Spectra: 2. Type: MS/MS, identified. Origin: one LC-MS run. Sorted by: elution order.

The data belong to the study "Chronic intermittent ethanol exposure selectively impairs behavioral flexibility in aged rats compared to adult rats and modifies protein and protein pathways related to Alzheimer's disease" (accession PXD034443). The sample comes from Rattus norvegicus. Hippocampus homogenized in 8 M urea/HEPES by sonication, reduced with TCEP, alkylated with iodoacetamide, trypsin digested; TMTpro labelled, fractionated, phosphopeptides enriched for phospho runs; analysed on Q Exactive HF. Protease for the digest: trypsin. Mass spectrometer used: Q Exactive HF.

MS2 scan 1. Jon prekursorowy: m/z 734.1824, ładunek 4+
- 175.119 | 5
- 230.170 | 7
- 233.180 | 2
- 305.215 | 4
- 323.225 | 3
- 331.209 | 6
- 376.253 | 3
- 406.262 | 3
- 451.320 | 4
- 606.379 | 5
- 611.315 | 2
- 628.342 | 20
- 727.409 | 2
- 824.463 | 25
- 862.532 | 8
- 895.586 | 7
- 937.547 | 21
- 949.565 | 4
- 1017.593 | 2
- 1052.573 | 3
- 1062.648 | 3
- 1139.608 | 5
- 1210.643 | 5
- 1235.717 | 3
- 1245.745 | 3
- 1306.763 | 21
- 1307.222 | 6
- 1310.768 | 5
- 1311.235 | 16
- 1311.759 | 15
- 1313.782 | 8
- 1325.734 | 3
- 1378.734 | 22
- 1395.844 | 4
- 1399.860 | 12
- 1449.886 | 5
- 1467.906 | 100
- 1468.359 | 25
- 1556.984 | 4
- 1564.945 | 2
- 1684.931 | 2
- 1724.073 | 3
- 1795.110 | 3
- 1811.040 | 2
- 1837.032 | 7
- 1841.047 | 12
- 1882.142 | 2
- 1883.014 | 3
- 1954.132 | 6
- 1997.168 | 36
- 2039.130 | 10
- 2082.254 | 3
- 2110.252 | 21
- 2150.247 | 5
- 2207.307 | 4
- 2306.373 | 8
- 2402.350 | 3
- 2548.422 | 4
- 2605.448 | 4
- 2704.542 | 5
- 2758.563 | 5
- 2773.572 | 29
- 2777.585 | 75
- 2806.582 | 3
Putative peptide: (tmtpro)-ASK(tmtpro)PMK(tmtpro)PAASDLPVPAEGVR (99%)
Peak annotations: 1997.168 = b11 | 824.463 = y8 | 1378.734 = y14 | 937.547 = y9 | 2110.252 = b12 | 628.342 = y6 | 2039.130 = y17 | 862.532 = b8++ | 2306.373 = b14 | 895.586 = b3 | 331.209 = y3 | 1139.608 = y11 | 1210.643 = y12 | 175.119 = y1 | 2207.307 = b13 | 305.215 = whole tag | 1052.573 = y10 | 1795.110 = b9 | 376.253 = b1 | 2082.254 = a12 | 1724.073 = b8 | 1811.040 = y15 | 611.315 = y6-NH3 | 727.409 = y7 | 1882.142 = b10

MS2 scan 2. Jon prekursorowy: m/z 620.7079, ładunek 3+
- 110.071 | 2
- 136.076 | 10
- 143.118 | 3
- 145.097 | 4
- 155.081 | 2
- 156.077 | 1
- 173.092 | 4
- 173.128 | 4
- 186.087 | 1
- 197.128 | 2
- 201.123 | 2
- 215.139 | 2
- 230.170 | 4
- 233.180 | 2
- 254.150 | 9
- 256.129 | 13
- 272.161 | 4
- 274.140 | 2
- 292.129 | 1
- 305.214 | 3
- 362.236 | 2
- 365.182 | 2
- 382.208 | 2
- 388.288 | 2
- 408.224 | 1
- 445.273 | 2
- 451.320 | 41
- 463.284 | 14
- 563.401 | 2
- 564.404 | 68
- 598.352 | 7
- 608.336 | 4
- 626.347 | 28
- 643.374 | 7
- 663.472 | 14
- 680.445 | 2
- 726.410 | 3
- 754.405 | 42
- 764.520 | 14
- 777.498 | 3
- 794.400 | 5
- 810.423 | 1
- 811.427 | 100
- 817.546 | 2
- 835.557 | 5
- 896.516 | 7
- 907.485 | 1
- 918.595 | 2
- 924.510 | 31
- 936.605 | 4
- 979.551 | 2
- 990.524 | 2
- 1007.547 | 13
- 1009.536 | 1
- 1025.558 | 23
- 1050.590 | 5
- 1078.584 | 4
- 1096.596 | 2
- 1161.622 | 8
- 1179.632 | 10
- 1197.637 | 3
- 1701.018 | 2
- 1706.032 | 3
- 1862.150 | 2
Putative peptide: (tmtpro)-GTYQGLTATVLK(tmtpro) (99%)
Peak annotations: 811.427 = b5 | 564.404 = y2 | 754.405 = b4 | 451.320 = y1 | 924.510 = b6 | 626.347 = b3 | 1025.558 = b7 | 764.520 = y4 | 663.472 = y3 | 463.284 = b2 | 256.129 = internal TAT-H2O | 1007.547 = b7-H2O | 1179.632 = b9-H2O | 136.076 = imm. Y | 254.150 = internal GLT-H2O | 896.516 = a6 | 598.352 = a3 | 835.557 = y5 | 794.400 = b5-NH3 | 145.097 = internal TA-CO | 608.336 = b3-H2O | 1078.584 = b8-H2O | 173.128 = internal TV-CO | 936.605 = y6 | 272.161 = internal GLT | 173.092 = internal TA | 726.410 = a4 | 1197.637 = b9 | 305.214 = whole tag | 445.273 = b2-H2O | 817.546 = y5-H2O | 274.140 = internal TAT | 918.595 = y6-H2O | 362.236 = b1 | 197.128 = internal LT-H2O | 201.123 = internal TV | 215.139 = internal LT | 1096.596 = b8 | 155.081 = internal TA-H2O | 907.485 = b6-NH3 | 186.087 = internal QG | 292.129 = internal YQ